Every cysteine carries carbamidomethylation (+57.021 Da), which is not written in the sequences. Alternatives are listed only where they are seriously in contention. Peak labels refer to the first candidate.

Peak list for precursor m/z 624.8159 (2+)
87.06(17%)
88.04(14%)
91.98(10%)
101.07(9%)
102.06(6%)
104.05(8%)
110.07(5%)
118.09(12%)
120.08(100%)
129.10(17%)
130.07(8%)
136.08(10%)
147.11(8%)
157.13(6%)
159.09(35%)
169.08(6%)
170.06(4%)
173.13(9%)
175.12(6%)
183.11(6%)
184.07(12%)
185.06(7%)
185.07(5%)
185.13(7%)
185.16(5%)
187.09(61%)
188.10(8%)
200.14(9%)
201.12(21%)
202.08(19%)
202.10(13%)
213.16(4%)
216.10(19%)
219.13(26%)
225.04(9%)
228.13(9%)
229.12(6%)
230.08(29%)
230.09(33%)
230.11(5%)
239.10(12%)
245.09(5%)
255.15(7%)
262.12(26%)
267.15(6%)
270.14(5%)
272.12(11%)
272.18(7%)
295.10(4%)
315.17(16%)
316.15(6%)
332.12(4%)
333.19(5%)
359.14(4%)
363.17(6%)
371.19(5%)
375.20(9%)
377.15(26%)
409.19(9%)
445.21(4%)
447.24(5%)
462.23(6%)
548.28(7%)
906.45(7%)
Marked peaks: 147.11 y(1) +K, 333.19 y(2) +W, 447.24 y(3) +N, 548.28 y(4) +T, 906.45 y(8), 230.09 b(1) +[+43.0058]-W, 129.10 y(1)-H2O, 202.10 a(1), 87.06 imm N, 104.05 imm M, 159.09 imm W
Potential peptides:
#1 [+43.0058]-WLGGMLTNWK, favoured
Precursor neutral mass: 1247.617 Da

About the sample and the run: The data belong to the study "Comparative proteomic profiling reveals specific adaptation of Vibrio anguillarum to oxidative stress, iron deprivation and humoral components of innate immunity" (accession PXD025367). The sample under study is from Vibrio anguillarum. The proteins were cleaved with trypsin. Instrument and fragmentation method: Q Exactive, HCD.